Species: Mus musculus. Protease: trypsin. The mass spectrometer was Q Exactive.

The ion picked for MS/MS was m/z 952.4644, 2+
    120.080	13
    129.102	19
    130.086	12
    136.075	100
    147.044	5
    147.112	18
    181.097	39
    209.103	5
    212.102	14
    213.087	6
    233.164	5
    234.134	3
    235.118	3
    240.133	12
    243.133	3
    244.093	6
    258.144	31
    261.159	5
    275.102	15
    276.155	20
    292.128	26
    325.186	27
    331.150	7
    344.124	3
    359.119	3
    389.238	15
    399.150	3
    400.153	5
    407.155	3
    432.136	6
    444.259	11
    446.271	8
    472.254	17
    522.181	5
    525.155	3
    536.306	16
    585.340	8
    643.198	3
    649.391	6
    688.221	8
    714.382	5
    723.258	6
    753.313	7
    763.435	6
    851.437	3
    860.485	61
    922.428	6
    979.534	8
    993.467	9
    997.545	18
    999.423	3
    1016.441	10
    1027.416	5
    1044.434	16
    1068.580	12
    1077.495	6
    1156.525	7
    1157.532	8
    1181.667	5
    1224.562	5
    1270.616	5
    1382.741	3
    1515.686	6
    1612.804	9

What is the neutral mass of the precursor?
Taking the proton mass 1.00728 off the m/z and then multiplying by 2 gives 1902.914 Da.

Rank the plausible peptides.
YQDDNSLAHPNLFIEK
Estimated confidence: 0.99

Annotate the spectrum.
  120.080 immonium F
  129.102 y_1-H2O+
  130.086 y_1-NH3+
  136.075 immonium Y
  147.112 y_1+
  209.103 int(AH)
  212.102 int(PN)
  233.164 int(LF-CO)
  235.118 int(HP)
  243.133 int(IE)
  244.093 int(QD)
  258.144 y_2-H2O+
  261.159 int(LF)
  275.102 b_2-NH3+
  276.155 y_2+
  292.128 b_2+
  325.186 int(PNL)
  359.119 int(QDD)
  389.238 y_3+
  407.155 b_3+
  432.136 int(DDNS)
  472.254 int(PNLF)
  522.181 b_4+
  536.306 y_4+
  585.340 int(PNLFI)
  649.391 y_5+
  714.382 int(PNLFIE)
  723.258 b_6+
  763.435 y_6+
  860.485 y_7+
  979.534 y_8-H2O+
  997.545 y_8+
  1016.441 a_9+
  1027.416 b_9-NH3+
  1044.434 b_9+
  1068.580 y_9+
  1181.667 y_10+
  1382.741 y_12+
  1515.686 b_13+
  1612.804 y_14+

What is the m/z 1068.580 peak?
m/z 1068.580 represents y_9+, namely the last 9 residues (AHPNLFIEK), charge 1+.

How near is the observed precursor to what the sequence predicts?
Calculated m/z: 952.4629; error: +1.6 ppm.

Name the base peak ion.
m/z 136.075 is labelled immonium Y, which refers to the immonium ion of tyrosine.